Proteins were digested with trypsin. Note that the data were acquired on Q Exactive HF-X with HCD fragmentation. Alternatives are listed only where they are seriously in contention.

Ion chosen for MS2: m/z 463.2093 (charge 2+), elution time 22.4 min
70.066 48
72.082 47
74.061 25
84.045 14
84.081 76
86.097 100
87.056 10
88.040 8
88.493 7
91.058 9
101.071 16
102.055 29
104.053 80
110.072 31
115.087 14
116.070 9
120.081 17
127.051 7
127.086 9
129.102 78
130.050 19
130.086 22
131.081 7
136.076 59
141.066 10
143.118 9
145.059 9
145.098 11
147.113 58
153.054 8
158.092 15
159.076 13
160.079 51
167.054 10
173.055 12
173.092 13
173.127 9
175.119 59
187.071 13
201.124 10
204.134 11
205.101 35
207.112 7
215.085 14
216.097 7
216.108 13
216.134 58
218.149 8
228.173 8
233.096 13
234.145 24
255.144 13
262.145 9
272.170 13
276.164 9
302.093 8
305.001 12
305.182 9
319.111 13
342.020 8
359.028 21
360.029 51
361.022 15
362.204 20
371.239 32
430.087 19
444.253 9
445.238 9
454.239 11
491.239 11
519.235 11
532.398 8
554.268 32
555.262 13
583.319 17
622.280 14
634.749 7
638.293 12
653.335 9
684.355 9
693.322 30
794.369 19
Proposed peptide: unassigned